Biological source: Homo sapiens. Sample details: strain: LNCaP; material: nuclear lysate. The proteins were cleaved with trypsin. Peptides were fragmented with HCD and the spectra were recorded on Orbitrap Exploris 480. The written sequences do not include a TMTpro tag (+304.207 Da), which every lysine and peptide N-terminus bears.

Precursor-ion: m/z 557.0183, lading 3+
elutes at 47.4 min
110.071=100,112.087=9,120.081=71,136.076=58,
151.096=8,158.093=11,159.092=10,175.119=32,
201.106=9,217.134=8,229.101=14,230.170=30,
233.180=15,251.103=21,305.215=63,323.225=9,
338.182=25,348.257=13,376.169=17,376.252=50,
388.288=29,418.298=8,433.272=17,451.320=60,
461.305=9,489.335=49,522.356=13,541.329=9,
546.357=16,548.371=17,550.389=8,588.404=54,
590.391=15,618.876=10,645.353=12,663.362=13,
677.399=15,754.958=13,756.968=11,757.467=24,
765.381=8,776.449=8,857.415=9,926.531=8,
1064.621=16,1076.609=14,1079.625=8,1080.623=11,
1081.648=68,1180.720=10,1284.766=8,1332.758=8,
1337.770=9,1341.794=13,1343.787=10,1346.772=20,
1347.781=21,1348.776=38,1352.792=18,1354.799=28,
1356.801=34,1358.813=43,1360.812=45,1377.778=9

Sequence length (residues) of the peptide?
9 amino acid residues.

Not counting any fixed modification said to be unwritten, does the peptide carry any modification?
None.

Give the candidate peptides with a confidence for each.
ALVPMFVRK, probable

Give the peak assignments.
112.087 -> imm(R-NH3); 120.081 -> imm(F); 305.215 -> cleaved tag; 348.257 -> a1; 376.169 -> PMF internal; 376.252 -> b1; 451.320 -> y1; 489.335 -> b2; 541.329 -> y6²⁺; 588.404 -> b3; 590.391 -> y2-NH3; 1064.621 -> y6-NH3; 1081.648 -> y6; 1180.720 -> y7

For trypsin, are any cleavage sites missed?
1 (after R8).

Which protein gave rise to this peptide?
NADPH--cytochrome P450 reductase (POR, P16435), residues 507 to 515.

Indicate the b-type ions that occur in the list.
b1, b2 and b3.